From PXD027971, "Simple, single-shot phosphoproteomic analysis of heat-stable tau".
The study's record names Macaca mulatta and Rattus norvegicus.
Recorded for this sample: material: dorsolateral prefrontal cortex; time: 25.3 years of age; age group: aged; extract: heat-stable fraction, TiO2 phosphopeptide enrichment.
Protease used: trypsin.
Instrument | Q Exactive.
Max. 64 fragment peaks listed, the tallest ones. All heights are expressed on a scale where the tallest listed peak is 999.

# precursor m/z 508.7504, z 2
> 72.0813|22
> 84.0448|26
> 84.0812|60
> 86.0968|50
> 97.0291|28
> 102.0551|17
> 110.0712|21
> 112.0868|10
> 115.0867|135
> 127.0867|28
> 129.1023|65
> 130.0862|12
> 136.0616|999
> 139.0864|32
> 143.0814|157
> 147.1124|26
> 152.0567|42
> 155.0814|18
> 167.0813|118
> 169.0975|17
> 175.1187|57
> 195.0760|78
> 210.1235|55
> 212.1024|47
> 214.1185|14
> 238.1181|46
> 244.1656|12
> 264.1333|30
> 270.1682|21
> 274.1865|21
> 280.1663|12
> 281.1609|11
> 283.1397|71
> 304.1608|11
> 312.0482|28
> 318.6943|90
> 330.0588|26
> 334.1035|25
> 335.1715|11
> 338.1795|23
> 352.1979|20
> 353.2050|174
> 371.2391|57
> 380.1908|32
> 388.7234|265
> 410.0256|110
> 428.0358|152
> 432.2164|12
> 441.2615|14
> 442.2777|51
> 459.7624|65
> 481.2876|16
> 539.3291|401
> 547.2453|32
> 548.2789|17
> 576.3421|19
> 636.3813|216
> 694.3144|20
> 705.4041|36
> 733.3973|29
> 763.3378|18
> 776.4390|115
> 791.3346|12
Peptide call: AAAS(+79.97)PPAPVR
Posterior probability: 0.99
Explained intensity: 46% | From protein: Proline and serine rich coiled-coil 1 (PSRC1, F6SGE1) | Taxon: Macaca mulatta | Order not fixed by the main ion series: none
Fragment matches:
72.0813,Imm-V
112.0868,Imm-R-NH3
115.0867,a2
143.0814,b2
169.0975,int(PA)
175.1187,y1
214.1185,b3
270.1682,y5^2+
274.1865,y2
283.1397,b4-H3PO4
318.6943,y6^2+
353.2050,y7-H3PO4^2+
371.2391,y3
380.1908,b5-H3PO4
388.7234,y8-H3PO4^2+
442.2777,y4
459.7624,precursor-H3PO4^2+
539.3291,y5
548.2789,b7-H3PO4
636.3813,y6
705.4041,y7-H3PO4
776.4390,y8-H3PO4